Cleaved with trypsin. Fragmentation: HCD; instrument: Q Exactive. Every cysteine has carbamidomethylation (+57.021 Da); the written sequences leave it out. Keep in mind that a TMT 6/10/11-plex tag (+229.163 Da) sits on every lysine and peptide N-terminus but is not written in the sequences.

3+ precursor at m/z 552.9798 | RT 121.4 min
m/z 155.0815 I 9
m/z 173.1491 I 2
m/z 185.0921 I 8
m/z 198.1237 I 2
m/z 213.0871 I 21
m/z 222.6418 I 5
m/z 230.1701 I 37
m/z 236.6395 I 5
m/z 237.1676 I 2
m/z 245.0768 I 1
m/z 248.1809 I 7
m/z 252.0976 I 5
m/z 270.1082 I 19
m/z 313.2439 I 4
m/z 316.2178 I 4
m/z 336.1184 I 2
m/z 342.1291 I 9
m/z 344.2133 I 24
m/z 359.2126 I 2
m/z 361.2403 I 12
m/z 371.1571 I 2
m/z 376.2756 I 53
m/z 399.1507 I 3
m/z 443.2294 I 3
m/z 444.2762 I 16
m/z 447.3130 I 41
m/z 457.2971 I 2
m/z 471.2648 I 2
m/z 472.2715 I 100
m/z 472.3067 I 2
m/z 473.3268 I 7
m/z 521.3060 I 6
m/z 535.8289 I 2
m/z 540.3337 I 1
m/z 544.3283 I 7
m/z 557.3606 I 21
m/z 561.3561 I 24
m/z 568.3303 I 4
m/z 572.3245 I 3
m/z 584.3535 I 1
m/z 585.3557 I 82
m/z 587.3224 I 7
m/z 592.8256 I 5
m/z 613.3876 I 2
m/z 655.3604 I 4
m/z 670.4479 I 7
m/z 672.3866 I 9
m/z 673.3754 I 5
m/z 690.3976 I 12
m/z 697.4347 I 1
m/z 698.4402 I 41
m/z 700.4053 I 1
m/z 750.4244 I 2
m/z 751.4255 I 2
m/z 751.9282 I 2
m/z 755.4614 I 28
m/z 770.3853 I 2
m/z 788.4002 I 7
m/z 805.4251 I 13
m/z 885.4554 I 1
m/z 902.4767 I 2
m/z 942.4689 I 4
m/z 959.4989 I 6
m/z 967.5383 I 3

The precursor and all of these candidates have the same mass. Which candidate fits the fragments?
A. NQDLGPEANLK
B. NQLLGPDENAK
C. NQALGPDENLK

B.

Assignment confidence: firm
Interpreted peaks: 155.0815 (int(GP)), 185.0921 (int(PD-CO)), 213.0871 (int(PD)), 230.1701 (tag ion), 245.0768 (int(DE)), 270.1082 (int(GPD)), 316.2178 (a1), 342.1291 (int(PDE)), 344.2133 (b1), 376.2756 (y1), 399.1507 (int(GPDE)), 443.2294 (y6-NH3²⁺), 444.2762 (a2), 447.3130 (y2), 472.2715 (b2), 544.3283 (y3-NH3), 557.3606 (a3), 561.3561 (y3), 568.3303 (b3-NH3), 585.3557 (b3), 670.4479 (a4), 672.3866 (y4-H2O), 673.3754 (y4-NH3), 690.3976 (y4), 698.4402 (b4), 755.4614 (b5), 788.4002 (y5-NH3), 805.4251 (y5), 885.4554 (y6-NH3), 902.4767 (y6), 942.4689 (y7-NH3), 959.4989 (y7), 967.5383 (b7)